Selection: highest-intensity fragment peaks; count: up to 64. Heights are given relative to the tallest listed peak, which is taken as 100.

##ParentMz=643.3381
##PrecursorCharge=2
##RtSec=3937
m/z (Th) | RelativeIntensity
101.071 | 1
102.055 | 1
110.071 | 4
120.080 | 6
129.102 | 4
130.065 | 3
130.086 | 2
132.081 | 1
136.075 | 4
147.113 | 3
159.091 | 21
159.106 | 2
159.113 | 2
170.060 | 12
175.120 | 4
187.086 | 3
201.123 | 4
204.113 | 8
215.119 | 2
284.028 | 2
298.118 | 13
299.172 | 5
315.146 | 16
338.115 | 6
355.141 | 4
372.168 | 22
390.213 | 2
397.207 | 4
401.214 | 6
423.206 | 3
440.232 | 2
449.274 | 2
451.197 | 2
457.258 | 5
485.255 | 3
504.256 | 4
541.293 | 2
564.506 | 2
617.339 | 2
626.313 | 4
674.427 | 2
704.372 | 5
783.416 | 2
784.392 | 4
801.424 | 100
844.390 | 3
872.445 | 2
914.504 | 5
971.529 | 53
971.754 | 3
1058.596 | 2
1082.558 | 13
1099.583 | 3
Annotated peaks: 175.120 y1+ +R | 390.213 y4+ +SAG | 504.256 y5+ +N | 617.339 y6+ +L | 704.372 y7+ +S | 801.424 y8+ +P | 401.214 y8++ | 914.504 y9+ +L | 971.529 y10+ +G | 1099.583 y11+ +Q | 315.146 b2+ +WQ | 372.168 b3+ +G | 485.255 b4+ +L | 783.416 y8-H2O+ | 784.392 y8-NH3+ | 1082.558 y11-NH3+ | 541.293 y11-H2O++ | 298.118 b2-NH3+ | 355.141 b3-NH3+ | 457.258 a4+ | 201.123 internal SL | 299.172 internal QGL | 101.071 immonium Q | 159.091 immonium W
Proposed peptide: WQGLPSLNSAGR
Certainty: 0.99
Elemental formula: C56H88N18O17; Calculated mass: 1284.6575 Da; Error: +3.2 ppm; Bonds covered: 9 of 11; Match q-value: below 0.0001; Species: Toxoplasma gondii; Precursor neutral mass: 1284.662 Da

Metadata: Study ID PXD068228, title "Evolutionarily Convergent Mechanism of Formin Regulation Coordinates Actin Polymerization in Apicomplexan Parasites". The sample is from Toxoplasma gondii ME49. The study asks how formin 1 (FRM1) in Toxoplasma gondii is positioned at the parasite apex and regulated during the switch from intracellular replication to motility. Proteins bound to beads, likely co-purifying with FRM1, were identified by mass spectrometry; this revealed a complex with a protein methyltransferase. Experimental condition: strain: ME49; extract: in-gel tryptic digest. Protein cleavage by trypsin. Note that the instrument was Orbitrap Eclipse.